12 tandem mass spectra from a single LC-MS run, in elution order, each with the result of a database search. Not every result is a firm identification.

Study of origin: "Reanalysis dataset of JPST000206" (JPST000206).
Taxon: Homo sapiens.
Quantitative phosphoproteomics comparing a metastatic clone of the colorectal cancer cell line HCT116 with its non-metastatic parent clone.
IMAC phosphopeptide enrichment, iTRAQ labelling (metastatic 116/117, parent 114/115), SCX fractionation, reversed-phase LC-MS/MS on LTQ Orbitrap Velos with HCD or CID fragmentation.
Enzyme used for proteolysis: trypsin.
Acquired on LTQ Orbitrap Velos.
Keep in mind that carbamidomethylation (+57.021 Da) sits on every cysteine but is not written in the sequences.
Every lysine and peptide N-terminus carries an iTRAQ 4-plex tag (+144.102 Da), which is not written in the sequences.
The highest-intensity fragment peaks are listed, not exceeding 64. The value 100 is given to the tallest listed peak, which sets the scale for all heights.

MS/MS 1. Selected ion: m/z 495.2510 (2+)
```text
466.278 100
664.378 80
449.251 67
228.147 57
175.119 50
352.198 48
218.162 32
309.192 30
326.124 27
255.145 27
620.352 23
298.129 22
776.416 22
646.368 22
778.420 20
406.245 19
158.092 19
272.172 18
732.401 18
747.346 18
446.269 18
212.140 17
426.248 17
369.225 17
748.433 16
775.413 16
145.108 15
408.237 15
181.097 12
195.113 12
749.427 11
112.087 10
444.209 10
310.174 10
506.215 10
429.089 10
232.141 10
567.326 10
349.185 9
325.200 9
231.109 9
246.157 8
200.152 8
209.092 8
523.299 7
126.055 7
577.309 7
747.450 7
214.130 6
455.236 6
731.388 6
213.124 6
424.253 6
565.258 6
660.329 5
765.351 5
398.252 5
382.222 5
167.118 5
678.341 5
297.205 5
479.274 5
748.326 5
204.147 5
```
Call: T(+79.97)PTPPPR (confident)
What each peak is: 175.119 y1, 272.172 y2, 369.225 y3, 466.278 y4, 567.326 y5, 664.378 y6, 326.124 b1, 158.092 y1-NH3, 255.145 y2-NH3, 352.198 y3-NH3, 449.251 y4-NH3, 646.368 y6-H2O, 325.200 b2-H3PO4, 426.248 b3-H3PO4, 506.215 b3-H2O, 523.299 b4-H3PO4, 620.352 b5-H3PO4, 298.129 a1, 167.118 internal PP-CO, 195.113 internal PP, 112.087 R-NH3 immonium, 145.108 intact tag

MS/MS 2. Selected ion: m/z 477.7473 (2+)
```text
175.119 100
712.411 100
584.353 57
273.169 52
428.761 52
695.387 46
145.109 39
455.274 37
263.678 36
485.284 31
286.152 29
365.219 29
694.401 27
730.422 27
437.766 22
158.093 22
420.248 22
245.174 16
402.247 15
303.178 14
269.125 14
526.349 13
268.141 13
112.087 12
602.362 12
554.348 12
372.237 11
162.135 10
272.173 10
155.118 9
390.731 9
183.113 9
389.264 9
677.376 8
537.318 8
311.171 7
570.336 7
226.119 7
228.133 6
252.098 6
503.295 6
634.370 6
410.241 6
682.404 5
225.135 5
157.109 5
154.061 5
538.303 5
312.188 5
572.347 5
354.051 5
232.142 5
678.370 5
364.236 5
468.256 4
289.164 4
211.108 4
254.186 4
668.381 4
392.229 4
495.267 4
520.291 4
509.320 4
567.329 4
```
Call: not identified

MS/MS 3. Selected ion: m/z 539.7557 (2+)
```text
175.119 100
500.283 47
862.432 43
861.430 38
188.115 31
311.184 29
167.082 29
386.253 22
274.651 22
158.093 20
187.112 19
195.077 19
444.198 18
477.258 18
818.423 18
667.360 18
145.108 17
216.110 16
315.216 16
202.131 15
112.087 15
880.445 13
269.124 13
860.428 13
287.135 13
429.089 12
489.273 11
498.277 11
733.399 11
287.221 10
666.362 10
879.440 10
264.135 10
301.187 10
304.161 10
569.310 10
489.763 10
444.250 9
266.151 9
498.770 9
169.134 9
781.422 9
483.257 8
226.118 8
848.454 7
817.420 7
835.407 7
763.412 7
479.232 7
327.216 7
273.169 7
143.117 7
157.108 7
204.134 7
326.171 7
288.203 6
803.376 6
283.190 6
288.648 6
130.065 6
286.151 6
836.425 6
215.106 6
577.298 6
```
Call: GIYTASS(+79.97)R (doubtful); or GIYT(+79.97)ASSR (doubtful); or GIY(+79.97)TASSR (doubtful); or GIYTAS(+79.97)SR (doubtful)
Same sequence; the site is what is uncertain.
What each peak is under the best match: 175.119 y1, 202.131 b1, 315.216 b2, 157.108 y1-H2O, 158.093 y1-NH3, 287.221 a2, 112.087 R-NH3 immonium, 145.108 intact tag

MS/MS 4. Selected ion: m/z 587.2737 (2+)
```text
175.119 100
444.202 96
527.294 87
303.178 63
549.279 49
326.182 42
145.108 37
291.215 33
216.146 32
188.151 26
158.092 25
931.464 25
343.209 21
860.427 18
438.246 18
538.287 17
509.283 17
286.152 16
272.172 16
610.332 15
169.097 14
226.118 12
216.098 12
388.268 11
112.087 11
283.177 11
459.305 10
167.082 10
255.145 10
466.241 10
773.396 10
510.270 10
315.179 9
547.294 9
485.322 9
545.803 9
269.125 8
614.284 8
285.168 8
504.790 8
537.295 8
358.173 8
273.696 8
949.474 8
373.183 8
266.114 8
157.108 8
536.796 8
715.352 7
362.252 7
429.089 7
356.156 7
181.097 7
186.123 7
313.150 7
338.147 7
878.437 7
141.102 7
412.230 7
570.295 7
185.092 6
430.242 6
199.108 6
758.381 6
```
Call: ASYT(+79.97)PSPAR (fairly confident)
What each peak is: 175.119 y1, 343.209 y3, 430.242 y4, 527.294 y5, 216.146 b1, 303.178 b2, 466.241 b3, 157.108 y1-H2O, 158.092 y1-NH3, 326.182 y3-NH3, 412.230 y4-H2O, 509.283 y5-H2O, 510.270 y5-NH3, 255.145 y5-H2O++, 610.332 y6-H3PO4, 773.396 y7-H3PO4, 860.427 y8-H3PO4, 285.168 b2-H2O, 549.279 b4-H3PO4, 188.151 a1, 438.246 a3, 538.287 precursor-H3PO4++, 141.102 internal PA-CO, 167.082 internal PS-H2O, 169.097 internal PA, 185.092 internal PS, 112.087 R-NH3 immonium, 145.108 intact tag

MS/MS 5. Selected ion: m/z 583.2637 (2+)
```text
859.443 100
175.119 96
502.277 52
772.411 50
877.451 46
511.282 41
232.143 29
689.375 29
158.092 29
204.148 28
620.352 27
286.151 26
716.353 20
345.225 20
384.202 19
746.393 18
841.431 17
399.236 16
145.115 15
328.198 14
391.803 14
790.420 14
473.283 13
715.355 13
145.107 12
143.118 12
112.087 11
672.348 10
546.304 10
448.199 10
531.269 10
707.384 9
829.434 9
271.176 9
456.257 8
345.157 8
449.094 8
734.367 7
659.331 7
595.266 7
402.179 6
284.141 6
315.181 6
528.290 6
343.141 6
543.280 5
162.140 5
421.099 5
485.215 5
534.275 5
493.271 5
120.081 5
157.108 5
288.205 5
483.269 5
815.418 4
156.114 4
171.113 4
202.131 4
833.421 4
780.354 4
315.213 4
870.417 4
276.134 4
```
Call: SM(+15.99)S(+79.97)FQGIR (fairly confident); or S(+79.97)M(+15.99)SFQGIR (doubtful)
Same sequence; the site is what is uncertain.
What each peak is under the best match: 175.119 y1, 288.205 y2, 345.225 y3, 473.283 y4, 620.352 y5, 232.143 b1, 157.108 y1-H2O, 158.092 y1-NH3, 271.176 y2-NH3, 328.198 y3-NH3, 456.257 y4-NH3, 689.375 y6-H3PO4, 315.181 b2-CH4SO, 448.199 b3-H3PO4, 595.266 b4-H3PO4, 780.354 b6-H3PO4, 204.148 a1, 534.275 precursor-H3PO4++, 112.087 R-NH3 immonium, 120.081 F immonium, 145.107 intact tag

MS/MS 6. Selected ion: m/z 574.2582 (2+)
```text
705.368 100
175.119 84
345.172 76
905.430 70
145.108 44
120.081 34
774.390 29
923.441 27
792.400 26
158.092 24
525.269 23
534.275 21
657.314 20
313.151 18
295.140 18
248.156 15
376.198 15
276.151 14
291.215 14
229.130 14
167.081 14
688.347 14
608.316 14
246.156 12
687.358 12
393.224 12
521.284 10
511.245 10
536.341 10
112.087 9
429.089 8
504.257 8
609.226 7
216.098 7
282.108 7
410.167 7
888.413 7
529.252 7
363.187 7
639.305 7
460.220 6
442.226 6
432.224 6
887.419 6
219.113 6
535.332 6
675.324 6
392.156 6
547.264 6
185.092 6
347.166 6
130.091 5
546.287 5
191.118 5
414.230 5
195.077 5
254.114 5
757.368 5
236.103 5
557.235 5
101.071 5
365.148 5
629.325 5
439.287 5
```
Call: MS(+79.97)PSQFAR (confident)
What each peak is: 175.119 y1, 246.156 y2, 393.224 y3, 521.284 y4, 608.316 y5, 705.368 y6, 276.151 b1, 158.092 y1-NH3, 229.130 y2-NH3, 376.198 y3-NH3, 504.257 y4-NH3, 687.358 y6-H2O, 688.347 y6-NH3, 774.390 y7-H3PO4, 345.172 b2-H3PO4, 442.226 b3-H3PO4, 529.252 b4-H3PO4, 609.226 b4-H2O, 657.314 b5-H3PO4, 248.156 a1, 525.269 precursor-H3PO4++, 167.081 internal PS-H2O, 185.092 internal PS, 191.118 internal FA-CO, 216.098 internal SQ, 219.113 internal FA, 295.140 internal PSQ-H2O, 313.151 internal PSQ, 347.166 internal QFA, 460.220 internal PSQF, 101.071 Q immonium, 112.087 R-NH3 immonium, 120.081 F immonium, 145.108 intact tag

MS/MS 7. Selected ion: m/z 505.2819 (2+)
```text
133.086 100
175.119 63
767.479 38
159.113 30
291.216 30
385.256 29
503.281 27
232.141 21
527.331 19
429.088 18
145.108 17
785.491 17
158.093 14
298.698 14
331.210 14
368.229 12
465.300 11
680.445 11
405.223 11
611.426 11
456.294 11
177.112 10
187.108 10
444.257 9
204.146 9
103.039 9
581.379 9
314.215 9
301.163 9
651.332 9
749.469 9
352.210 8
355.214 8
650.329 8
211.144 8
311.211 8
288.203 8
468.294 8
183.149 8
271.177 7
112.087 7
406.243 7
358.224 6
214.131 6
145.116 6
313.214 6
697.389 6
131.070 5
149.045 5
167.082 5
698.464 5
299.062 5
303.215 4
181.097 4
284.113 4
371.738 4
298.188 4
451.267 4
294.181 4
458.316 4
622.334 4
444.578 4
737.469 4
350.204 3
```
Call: SVLT(+79.97)PLR (fairly confident)
What each peak is: 175.119 y1, 288.203 y2, 385.256 y3, 232.141 b1, 331.210 b2, 158.093 y1-NH3, 271.177 y2-NH3, 368.229 y3-NH3, 468.294 y4-H3PO4, 581.379 y5-H3PO4, 680.445 y6-H3PO4, 527.331 b4-H3PO4, 737.469 b6-H3PO4, 204.146 a1, 303.215 a2, 456.294 precursor-H3PO4++, 112.087 R-NH3 immonium, 145.108 intact tag

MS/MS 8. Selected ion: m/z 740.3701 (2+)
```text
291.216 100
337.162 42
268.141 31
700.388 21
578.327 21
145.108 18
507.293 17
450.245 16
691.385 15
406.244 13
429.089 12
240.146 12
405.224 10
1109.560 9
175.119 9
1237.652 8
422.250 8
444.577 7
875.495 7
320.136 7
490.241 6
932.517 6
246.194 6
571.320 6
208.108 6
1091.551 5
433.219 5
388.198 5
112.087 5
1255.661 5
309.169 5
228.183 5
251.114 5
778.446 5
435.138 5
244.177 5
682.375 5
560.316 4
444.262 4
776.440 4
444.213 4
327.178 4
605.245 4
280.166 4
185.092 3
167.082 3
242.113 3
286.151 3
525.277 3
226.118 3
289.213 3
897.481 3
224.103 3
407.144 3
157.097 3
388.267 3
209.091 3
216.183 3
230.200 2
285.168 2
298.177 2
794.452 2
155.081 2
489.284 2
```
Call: no peptide assigned

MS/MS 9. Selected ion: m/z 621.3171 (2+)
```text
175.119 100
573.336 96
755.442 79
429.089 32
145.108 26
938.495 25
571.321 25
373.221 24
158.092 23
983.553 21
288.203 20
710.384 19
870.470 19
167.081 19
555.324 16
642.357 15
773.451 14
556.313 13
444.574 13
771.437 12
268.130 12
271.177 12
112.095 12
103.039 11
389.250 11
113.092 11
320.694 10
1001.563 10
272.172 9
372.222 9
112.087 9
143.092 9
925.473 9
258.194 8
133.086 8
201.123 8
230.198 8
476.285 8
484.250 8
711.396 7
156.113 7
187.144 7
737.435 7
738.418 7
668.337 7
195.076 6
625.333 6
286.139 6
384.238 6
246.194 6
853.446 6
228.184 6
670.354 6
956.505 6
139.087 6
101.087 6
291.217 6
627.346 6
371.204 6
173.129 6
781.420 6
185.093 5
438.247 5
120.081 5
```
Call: none found

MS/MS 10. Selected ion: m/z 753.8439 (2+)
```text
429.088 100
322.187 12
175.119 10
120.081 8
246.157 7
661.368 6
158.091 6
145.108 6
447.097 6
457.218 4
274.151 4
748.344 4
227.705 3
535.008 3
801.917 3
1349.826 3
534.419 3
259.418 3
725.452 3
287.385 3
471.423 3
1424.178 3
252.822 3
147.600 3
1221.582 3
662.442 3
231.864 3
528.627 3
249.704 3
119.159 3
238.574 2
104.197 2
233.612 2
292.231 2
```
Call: not identified

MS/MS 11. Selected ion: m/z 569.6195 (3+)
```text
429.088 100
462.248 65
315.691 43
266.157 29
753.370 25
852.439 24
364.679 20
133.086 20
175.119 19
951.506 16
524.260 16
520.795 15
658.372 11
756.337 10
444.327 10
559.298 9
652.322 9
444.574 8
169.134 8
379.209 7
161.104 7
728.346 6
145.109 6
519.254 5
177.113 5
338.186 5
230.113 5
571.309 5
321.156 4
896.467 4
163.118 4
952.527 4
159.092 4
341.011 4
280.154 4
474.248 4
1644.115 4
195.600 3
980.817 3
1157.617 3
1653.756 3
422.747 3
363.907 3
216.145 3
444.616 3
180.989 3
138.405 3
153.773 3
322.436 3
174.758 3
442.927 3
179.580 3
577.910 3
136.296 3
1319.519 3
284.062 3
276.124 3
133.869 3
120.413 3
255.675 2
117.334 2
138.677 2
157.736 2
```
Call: AYT(+79.97)PVVVTQWYR (confident)
What each peak is: 175.119 y1, 338.186 y2, 524.260 y3, 652.322 y4, 753.370 y5, 852.439 y6, 951.506 y7, 216.145 b1, 379.209 b2, 756.337 b5, 321.156 y2-NH3, 462.248 b3-H3PO4, 559.298 b4-H3PO4, 658.372 b5-H3PO4, 728.346 a5, 159.092 W immonium, 145.109 intact tag

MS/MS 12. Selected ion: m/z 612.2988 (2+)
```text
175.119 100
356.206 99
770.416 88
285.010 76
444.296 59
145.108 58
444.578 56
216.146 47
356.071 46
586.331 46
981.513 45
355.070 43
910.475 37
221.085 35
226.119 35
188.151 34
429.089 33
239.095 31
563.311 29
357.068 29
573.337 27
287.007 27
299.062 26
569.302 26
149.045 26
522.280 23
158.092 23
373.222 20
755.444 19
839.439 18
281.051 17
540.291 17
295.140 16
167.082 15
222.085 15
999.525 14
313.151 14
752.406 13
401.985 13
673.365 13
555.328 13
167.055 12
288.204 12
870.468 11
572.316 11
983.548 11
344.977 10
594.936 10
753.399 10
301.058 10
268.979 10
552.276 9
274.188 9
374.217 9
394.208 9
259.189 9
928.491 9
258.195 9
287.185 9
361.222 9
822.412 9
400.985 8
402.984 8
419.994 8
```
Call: unidentified